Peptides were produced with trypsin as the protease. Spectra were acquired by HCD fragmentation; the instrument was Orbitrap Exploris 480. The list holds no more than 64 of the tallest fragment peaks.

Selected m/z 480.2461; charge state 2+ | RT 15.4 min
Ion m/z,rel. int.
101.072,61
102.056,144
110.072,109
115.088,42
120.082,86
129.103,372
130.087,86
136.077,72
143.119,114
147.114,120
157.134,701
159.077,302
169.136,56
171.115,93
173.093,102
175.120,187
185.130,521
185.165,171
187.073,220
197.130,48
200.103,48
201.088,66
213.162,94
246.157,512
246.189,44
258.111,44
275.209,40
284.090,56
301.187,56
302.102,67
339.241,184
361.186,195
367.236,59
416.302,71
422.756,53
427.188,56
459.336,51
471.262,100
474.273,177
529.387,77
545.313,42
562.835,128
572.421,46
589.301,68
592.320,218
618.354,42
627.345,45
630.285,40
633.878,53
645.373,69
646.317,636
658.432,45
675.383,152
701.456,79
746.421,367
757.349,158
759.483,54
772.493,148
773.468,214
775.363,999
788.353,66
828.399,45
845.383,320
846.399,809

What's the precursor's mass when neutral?
(m/z − 1.00728) × 2 = 958.478 Da.

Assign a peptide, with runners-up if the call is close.
LAEGDLDAR (secure)

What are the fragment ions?
775.36: y7
846.40: y8
157.13: a2
646.32: y6
185.13: b2
246.16: y2
159.08: int(EG-CO)
187.07: int(EG)
361.19: y3
175.12: y1
474.27: y4
757.35: y7-H2O
102.06: imm(E)
173.09: int(AE-CO)
589.30: y5
302.10: int(EGD)
201.09: int(AE)
284.09: int(EGD-H2O)
828.40: y8-H2O
258.11: int(AEG)

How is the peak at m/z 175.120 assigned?
The peak at m/z 175.120 comes from y1, that is, the last residue (R), charge 1+.

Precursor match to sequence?
By calculation the m/z is 480.2433, which means an error of +5.9 ppm.

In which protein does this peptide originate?
Phosphatase (C3Y92_12530, A0A4P6HMQ9, Solidesulfovibrio carbinolicus), residues 459 to 467.